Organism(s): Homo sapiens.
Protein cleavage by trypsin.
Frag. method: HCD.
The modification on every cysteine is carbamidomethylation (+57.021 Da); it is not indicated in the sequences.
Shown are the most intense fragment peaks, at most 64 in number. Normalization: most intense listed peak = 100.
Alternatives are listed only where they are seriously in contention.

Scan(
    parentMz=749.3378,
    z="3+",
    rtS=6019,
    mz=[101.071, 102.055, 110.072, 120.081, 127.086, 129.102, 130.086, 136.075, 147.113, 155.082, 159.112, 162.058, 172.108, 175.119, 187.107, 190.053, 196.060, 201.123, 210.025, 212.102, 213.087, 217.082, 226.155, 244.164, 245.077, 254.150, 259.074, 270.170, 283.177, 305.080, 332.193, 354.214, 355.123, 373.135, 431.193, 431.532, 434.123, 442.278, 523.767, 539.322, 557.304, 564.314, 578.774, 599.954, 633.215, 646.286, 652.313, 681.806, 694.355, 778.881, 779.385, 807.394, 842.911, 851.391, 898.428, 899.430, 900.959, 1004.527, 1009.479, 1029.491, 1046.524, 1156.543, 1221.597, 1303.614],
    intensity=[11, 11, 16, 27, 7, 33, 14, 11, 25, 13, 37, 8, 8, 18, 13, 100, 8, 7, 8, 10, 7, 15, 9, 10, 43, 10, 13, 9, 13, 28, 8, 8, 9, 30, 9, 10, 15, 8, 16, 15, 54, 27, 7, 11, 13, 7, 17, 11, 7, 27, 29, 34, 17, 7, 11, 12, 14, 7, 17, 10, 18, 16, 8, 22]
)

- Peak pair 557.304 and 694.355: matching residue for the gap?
  Between the peaks lies a gap of 137.051, matching histidine (H), for which the residue mass is 137.059.

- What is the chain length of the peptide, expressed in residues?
  22 amino acid residues.

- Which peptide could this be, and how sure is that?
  {"(ac)-M(ox)DEQAGPGVFFSNNHPGAGGAK": 0.99}

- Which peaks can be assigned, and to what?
  190.053 b1+
557.304 y7+
245.077 internal DE
807.394 y17++
129.102 y1-H2O+
373.135 internal DEQ
779.385 y16++ iso1
305.080 b2+
778.881 y16++
120.081 immonium F
147.113 y1+
1303.614 y13+
1009.479 y11+
652.313 y13++
842.911 y18++
1156.543 y12+
110.072 immonium H
434.123 b3+
217.082 internal DE-CO
130.086 y1-NH3+
155.082 internal GP
633.215 b5+
898.428 y19-NH3++
101.071 immonium Q
102.055 immonium E
212.102 internal GPG
254.150 internal PGV
355.123 internal DEQ-H2O
162.058 a1+
332.193 y4+
694.355 y8+
578.774 y12++
127.086 internal GP-CO
201.123 y2-NH3+

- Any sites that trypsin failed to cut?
  None present.